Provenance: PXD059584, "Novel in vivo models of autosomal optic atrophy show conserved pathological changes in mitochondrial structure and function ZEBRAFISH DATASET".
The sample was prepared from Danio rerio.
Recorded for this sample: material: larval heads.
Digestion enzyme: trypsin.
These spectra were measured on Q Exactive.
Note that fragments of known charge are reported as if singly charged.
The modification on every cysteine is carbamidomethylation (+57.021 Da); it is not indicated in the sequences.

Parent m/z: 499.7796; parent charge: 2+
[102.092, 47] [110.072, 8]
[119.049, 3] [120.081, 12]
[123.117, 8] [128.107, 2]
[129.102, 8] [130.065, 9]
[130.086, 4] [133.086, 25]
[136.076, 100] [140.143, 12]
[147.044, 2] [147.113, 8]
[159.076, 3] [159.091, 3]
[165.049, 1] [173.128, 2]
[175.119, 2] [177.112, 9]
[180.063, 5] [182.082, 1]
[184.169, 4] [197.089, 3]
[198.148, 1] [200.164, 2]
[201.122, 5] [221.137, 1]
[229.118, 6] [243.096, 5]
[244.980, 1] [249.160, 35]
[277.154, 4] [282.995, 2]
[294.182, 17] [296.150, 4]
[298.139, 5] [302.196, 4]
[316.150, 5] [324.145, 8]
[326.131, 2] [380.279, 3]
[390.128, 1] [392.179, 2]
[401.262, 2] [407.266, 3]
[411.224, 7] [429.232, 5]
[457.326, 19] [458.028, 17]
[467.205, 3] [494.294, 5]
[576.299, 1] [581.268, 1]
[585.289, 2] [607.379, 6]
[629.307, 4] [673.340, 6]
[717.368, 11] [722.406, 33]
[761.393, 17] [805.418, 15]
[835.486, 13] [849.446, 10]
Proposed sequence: YLDLSLFK (prob. 99%)
Chemical formula: C49H75N9O13 | Calculated monoisotopic mass: 997.5484 Da | Precursor mass error: -3.8 ppm | Bonds covered: 7 of 7 | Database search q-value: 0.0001 | Protein match: Uncharacterized protein isoform X1 (zgc:165507, A0AC58J7B9) | Protein positions: 229-236 | Neutral mass: 997.545 Da
Identified fragments:
[102.092, 47](?) [110.072, 8](?)
[119.049, 3](?) [120.081, 12](immonium F)
[123.117, 8](?) [128.107, 2](?)
[129.102, 8](y1-H2O) [130.065, 9](?)
[130.086, 4](y1-NH3) [133.086, 25](?)
[136.076, 100](immonium Y) [140.143, 12](?)
[147.044, 2](?) [147.113, 8](y1)
[159.076, 3](?) [159.091, 3](?)
[165.049, 1](?) [173.128, 2](int(LS-CO))
[175.119, 2](?) [177.112, 9](?)
[180.063, 5](?) [182.082, 1](?)
[184.169, 4](?) [197.089, 3](?)
[198.148, 1](?) [200.164, 2](?)
[201.122, 5](int(LS)) [221.137, 1](?)
[229.118, 6](int(LD)) [243.096, 5](?)
[244.980, 1](?) [249.160, 35](a2)
[277.154, 4](b2) [282.995, 2](?)
[294.182, 17](y2) [296.150, 4](?)
[298.139, 5](int(DLS-H2O)) [302.196, 4](?)
[316.150, 5](int(DLS)) [324.145, 8](?)
[326.131, 2](?) [380.279, 3](?)
[390.128, 1](?) [392.179, 2](b3)
[401.262, 2](?) [407.266, 3](y3)
[411.224, 7](?) [429.232, 5](int(LDLS))
[457.326, 19](?) [458.028, 17](?)
[467.205, 3](?) [494.294, 5](y4)
[576.299, 1](?) [581.268, 1](?)
[585.289, 2](?) [607.379, 6](y5)
[629.307, 4](?) [673.340, 6](?)
[717.368, 11](?) [722.406, 33](y6)
[761.393, 17](?) [805.418, 15](?)
[835.486, 13](y7) [849.446, 10](?)